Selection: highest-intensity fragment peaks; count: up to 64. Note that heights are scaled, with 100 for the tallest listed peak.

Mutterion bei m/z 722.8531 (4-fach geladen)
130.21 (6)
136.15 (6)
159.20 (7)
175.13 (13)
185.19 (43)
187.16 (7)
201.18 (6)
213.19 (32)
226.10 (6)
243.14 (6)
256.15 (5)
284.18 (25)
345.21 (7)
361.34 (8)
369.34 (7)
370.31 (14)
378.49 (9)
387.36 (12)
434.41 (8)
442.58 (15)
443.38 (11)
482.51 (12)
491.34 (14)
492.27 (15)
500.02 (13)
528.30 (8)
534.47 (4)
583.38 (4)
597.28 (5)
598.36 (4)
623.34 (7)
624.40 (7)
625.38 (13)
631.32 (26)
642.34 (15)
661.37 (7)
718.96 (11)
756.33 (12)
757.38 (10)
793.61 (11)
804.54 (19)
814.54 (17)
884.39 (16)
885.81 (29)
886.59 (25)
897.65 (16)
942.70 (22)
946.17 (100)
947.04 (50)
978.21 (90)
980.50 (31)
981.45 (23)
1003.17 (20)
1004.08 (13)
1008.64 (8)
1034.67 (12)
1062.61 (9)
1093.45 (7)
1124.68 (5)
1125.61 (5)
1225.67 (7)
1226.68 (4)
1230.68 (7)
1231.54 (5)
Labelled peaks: 946.17 -> y16^2+, 980.50 -> y9, 981.45 -> y9 M+1, 1003.17 -> y17^2+, 804.54 -> y14^2+, 897.65 -> y15^2+, 884.39 -> b7, 642.34 -> b5, 492.27 -> y4, 442.58 -> b7^2+, 500.02 -> b8^2+, 175.13 -> y1, 528.30 -> b4, 1230.68 -> y11, 624.40 -> b5-H2O, 623.34 -> y5, 345.21 -> y3, 369.34 -> y6^2+, 1093.45 -> y10, 159.20 -> imm. W, 1231.54 -> y11 M+1
Peptide call: ERELNNQNPWTFEHIATANMFGIR
Estimated probability: 99%
Mods: none
Elemental formula: C127H190N38O38S
Mass error: +0.3 ppm
Explained intensity: 36%
Cleavages seen: 14 of 23
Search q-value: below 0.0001
Protein match: Large ribosomal subunit protein uL16m (Mrpl16, Q99N93)
Location: 204-227
Measured neutral mass: 2887.383 Da
Order not fixed by the main ion series: E1-L4, N6-Q7, T11-E13, A16-A18, G22-I23

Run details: The biological source of the sample is Mus musculus. enzyme=trypsin. Spectra from Orbitrap Fusion, fragmentation method HCD. Low-resolution MS/MS; allow 0.5 m/z on fragment masses.